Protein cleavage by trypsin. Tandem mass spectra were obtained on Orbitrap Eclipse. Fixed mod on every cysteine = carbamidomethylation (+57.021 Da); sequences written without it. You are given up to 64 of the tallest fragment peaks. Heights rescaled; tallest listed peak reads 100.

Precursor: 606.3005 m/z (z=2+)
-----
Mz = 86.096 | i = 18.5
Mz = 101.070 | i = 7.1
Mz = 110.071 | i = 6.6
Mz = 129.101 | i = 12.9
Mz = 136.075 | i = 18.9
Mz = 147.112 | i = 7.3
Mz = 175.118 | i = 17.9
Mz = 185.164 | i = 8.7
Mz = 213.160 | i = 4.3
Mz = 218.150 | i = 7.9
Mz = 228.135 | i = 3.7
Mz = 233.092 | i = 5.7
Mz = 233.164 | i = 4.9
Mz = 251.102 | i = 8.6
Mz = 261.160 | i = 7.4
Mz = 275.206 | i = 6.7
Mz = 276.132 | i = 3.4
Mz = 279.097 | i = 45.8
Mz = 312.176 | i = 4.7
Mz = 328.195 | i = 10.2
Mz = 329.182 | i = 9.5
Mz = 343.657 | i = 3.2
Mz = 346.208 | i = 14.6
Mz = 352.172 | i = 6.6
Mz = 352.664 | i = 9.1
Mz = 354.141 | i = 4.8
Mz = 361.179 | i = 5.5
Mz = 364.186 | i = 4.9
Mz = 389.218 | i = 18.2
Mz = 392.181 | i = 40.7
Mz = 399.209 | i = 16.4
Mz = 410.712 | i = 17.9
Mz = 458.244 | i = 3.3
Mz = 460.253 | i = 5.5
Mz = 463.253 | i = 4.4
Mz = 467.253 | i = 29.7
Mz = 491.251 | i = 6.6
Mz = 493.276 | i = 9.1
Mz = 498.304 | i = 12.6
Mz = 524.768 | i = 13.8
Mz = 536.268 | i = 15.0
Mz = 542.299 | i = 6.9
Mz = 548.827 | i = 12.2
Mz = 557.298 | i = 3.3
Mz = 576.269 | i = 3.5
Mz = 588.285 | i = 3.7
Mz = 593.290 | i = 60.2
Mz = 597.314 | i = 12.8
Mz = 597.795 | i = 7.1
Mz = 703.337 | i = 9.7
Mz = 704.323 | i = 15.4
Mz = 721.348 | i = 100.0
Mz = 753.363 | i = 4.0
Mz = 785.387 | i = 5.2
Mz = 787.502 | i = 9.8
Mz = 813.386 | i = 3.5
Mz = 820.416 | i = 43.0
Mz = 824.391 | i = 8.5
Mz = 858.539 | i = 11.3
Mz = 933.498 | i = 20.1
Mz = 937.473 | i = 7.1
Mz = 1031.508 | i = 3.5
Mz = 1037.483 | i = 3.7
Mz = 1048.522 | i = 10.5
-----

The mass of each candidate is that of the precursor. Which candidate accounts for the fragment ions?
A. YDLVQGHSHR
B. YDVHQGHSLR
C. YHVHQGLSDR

A: YDLVQGHSHR. The counts of b and y ions that match are 18 for A, 7 for B and 4 for C.

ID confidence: confident
Labelled peaks:
86.096,imm(L/I)
101.070,imm(Q)
110.071,imm(H)
136.075,imm(Y)
175.118,y1
185.164,int. LV-28
213.160,int. LV
228.135,int. VQ
251.102,a2
279.097,b2
312.176,y2
352.172,y6-18^2+
352.664,y6-17^2+
361.179,y6^2+
364.186,a3
392.181,b3
399.209,y3
410.712,y7^2+
458.244,y8-18^2+
463.253,a4
467.253,y8^2+
491.251,b4
524.768,y9^2+
536.268,y4
576.269,y5-17
593.290,y5
703.337,y6-18
704.323,y6-17
721.348,y6
785.387,a7
813.386,b7
820.416,y7
933.498,y8
1031.508,y9-17
1037.483,b9
1048.522,y9